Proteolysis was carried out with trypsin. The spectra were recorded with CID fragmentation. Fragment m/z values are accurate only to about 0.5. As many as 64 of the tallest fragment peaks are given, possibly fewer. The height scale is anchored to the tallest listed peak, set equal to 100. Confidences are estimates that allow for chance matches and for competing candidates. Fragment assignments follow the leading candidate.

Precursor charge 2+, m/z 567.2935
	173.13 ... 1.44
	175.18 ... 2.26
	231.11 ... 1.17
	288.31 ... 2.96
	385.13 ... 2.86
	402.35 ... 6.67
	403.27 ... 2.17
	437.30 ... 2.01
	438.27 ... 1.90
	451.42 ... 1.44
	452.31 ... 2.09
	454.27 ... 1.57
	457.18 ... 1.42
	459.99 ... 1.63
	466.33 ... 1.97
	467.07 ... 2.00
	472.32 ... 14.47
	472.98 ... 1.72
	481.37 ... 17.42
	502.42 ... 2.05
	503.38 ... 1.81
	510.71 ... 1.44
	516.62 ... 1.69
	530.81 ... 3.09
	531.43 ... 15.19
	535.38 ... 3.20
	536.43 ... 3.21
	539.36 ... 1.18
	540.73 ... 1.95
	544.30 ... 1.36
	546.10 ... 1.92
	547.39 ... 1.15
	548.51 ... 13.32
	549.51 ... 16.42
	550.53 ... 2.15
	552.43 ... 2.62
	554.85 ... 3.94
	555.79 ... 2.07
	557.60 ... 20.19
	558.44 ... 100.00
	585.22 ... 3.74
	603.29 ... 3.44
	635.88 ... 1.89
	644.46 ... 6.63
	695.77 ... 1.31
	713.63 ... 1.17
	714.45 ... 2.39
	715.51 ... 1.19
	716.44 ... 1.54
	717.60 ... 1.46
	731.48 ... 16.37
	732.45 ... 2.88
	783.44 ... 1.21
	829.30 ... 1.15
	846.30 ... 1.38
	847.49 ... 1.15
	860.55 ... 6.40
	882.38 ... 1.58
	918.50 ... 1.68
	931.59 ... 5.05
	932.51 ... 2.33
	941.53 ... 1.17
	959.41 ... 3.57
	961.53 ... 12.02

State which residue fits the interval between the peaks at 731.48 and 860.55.
Gap: 129.07 | Match: glutamate (E) | Residue mass: 129.04

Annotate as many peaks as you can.
precursor-H2O++ (558.44) | y8++ (481.37) | y6+ (731.48) | y4+ (531.43) | b5-H2O+ (472.32) | y8+ (961.53) | y3+ (402.35) | y5+ (644.46) | y7+ (860.55) | a9+ (931.59) | b9+ (959.41) | b6+ (603.29) | y2+ (288.31) | b7+ (732.45) | y1+ (175.18) | b4+ (403.27)

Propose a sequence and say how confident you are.
TATESIENIR (0.99)

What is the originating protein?
Multidrug resistance protein 1 (A0A8W8MIK6), residues 986 to 995 (other genes whose proteins hold it: 2).